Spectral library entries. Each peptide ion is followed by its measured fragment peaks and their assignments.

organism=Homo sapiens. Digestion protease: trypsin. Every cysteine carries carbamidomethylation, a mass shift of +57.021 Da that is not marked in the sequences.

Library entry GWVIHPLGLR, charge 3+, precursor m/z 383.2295
m_z:120.08 height:3
m_z:132.08 height:31
m_z:159.09 height:6 label:immonium W
m_z:159.11 height:3
m_z:166.06 height:7
m_z:170.06 height:4
m_z:171.09 height:2
m_z:175.12 height:6 label:y1+
m_z:185.16 height:8 label:VI-CO internal
m_z:187.09 height:15
m_z:197.13 height:2
m_z:198.10 height:2
m_z:199.09 height:4
m_z:213.16 height:2 label:VI internal
m_z:216.11 height:23 label:a2+
m_z:223.16 height:2 label:IH-CO internal
m_z:224.31 height:2
m_z:234.12 height:4
m_z:235.12 height:3
m_z:244.11 height:14 label:b2+
m_z:251.15 height:6 label:IH internal
m_z:260.65 height:2
m_z:279.15 height:2
m_z:280.23 height:2
m_z:285.30 height:2
m_z:332.21 height:3
m_z:337.71 height:3
m_z:338.21 height:4
m_z:345.23 height:4 label:y3+
m_z:350.22 height:11 label:VIH internal
m_z:452.79 height:3 label:y8++
m_z:458.31 height:5 label:y4+
m_z:538.34 height:2 label:y5-NH3+
m_z:555.36 height:100 label:y5+
m_z:555.47 height:4
m_z:692.42 height:41 label:y6+
m_z:1180.99 height:2
Probability: 98%

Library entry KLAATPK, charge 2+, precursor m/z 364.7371
m_z:120.08 height:10
m_z:129.07 height:3
m_z:129.10 height:100 label:y1-H2O+
m_z:130.09 height:19 label:y1-NH3+
m_z:131.08 height:4
m_z:136.08 height:34
m_z:141.10 height:11
m_z:143.08 height:3
m_z:143.12 height:4
m_z:146.09 height:20
m_z:147.11 height:39 label:y1+
m_z:158.09 height:9
m_z:159.08 height:3
m_z:166.06 height:2
m_z:167.11 height:3
m_z:169.10 height:8
m_z:171.11 height:3
m_z:175.12 height:42
m_z:175.14 height:4
m_z:181.10 height:6
m_z:183.08 height:5
m_z:184.11 height:3
m_z:185.13 height:2
m_z:186.12 height:11
m_z:189.09 height:3
m_z:197.17 height:6
m_z:199.11 height:29
m_z:200.14 height:11
m_z:206.63 height:7
m_z:212.10 height:7
m_z:213.09 height:4
m_z:218.15 height:4
m_z:226.12 height:2
m_z:226.16 height:14 label:y2-H2O+
m_z:227.10 height:17
m_z:228.14 height:2
m_z:234.64 height:40
m_z:235.14 height:23 label:y5-H2O++
m_z:237.13 height:2
m_z:242.19 height:3 label:b2+
m_z:244.17 height:68 label:y2+
m_z:272.17 height:7
m_z:284.17 height:4
m_z:286.15 height:8
m_z:297.19 height:5
m_z:301.19 height:4
m_z:303.18 height:8
m_z:315.20 height:5
m_z:331.21 height:20
m_z:345.21 height:7 label:y3+
m_z:346.18 height:23
m_z:369.19 height:6
m_z:395.20 height:5
m_z:412.26 height:15
m_z:416.26 height:4 label:y4+
m_z:429.68 height:3
m_z:433.76 height:5
m_z:441.26 height:4
m_z:455.26 height:8
m_z:457.31 height:3
m_z:458.27 height:6
m_z:467.30 height:4 label:b5-H2O+
m_z:468.27 height:44
m_z:473.28 height:53
m_z:487.29 height:26 label:y5+
m_z:502.25 height:3
m_z:516.29 height:5
m_z:517.31 height:3
m_z:531.27 height:3
m_z:547.25 height:2
m_z:567.33 height:7
m_z:570.33 height:12
m_z:582.36 height:6 label:b6+
m_z:583.33 height:4
m_z:584.32 height:22
m_z:600.37 height:25 label:y6+
m_z:601.34 height:21
m_z:631.35 height:5
m_z:693.36 height:13
m_z:698.42 height:7
m_z:711.44 height:23
Probability: 99%

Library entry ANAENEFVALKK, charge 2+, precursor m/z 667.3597
m_z:120.08 height:10 label:immonium F
m_z:120.09 height:2
m_z:129.07 height:3
m_z:129.10 height:49 label:y1-H2O+
m_z:130.09 height:12 label:y1-NH3+
m_z:133.04 height:3
m_z:136.08 height:3
m_z:141.07 height:28
m_z:147.11 height:21 label:y1+
m_z:152.03 height:2
m_z:158.09 height:16 label:a2+
m_z:169.06 height:28 label:b2-NH3+
m_z:169.08 height:2
m_z:173.09 height:8 label:AE-CO internal
m_z:175.12 height:3
m_z:186.09 height:100 label:b2+
m_z:201.09 height:13 label:AE internal
m_z:212.10 height:13
m_z:216.10 height:2 label:EN-CO internal
m_z:226.08 height:5 label:EN-H2O internal
m_z:229.12 height:2
m_z:239.12 height:2 label:b3-H2O+
m_z:240.10 height:7 label:b3-NH3+
m_z:242.19 height:8 label:LK internal
m_z:244.09 height:8 label:EN internal
m_z:247.14 height:3 label:FV internal
m_z:257.12 height:36 label:b3+
m_z:257.20 height:7 label:y2-H2O+
m_z:275.21 height:32 label:y2+
m_z:298.10 height:4
m_z:313.22 height:2 label:ALK internal
m_z:315.13 height:10 label:NAE internal
m_z:318.18 height:6 label:FVA internal
m_z:323.13 height:4
m_z:341.14 height:17
m_z:355.13 height:2
m_z:358.17 height:5 label:a4+
m_z:359.03 height:4
m_z:369.14 height:7 label:b4-NH3+
m_z:373.14 height:2
m_z:386.17 height:5 label:b4+
m_z:388.29 height:16 label:y3+
m_z:391.16 height:9 label:NEF internal
m_z:438.16 height:2
m_z:444.17 height:6 label:AENE internal
m_z:447.23 height:4
m_z:459.33 height:35 label:y4+
m_z:474.78 height:4 label:y8++
m_z:483.18 height:3 label:b5-NH3+
m_z:490.23 height:6 label:NEFV internal
m_z:502.19 height:2
m_z:544.24 height:3
m_z:545.40 height:2
m_z:556.81 height:4
m_z:557.30 height:3
m_z:558.40 height:16 label:y5+
m_z:561.27 height:10
m_z:591.25 height:4
m_z:595.21 height:2
m_z:599.38 height:4
m_z:612.23 height:3 label:b6-NH3+
m_z:623.34 height:3
m_z:629.25 height:6 label:b6+
m_z:631.84 height:8 label:y11++
m_z:658.85 height:3 label:precursor-NH3++
m_z:659.34 height:3
m_z:672.30 height:4
m_z:673.28 height:3
m_z:674.35 height:5
m_z:690.31 height:7
m_z:705.46 height:38 label:y6+
m_z:705.61 height:2
m_z:759.31 height:2
m_z:761.34 height:3
m_z:786.38 height:3
m_z:803.40 height:2
m_z:804.37 height:2
m_z:816.50 height:5 label:y7-H2O+
m_z:834.51 height:24 label:y7+
m_z:858.39 height:3
m_z:874.43 height:3
m_z:893.43 height:3
m_z:930.55 height:3
m_z:931.53 height:11
m_z:948.55 height:77 label:y8+
m_z:950.52 height:2
m_z:1059.57 height:7
m_z:1059.59 height:8 label:y9-H2O+
m_z:1061.58 height:2
m_z:1077.59 height:51 label:y9+
m_z:1088.57 height:4
m_z:1119.53 height:4
m_z:1130.60 height:10
m_z:1148.63 height:69 label:y10+
m_z:1158.61 height:5
m_z:1158.63 height:2
m_z:1227.63 height:6
m_z:1272.65 height:5
m_z:1273.64 height:11
m_z:1333.71 height:38 label:precursor+
Probability: 99%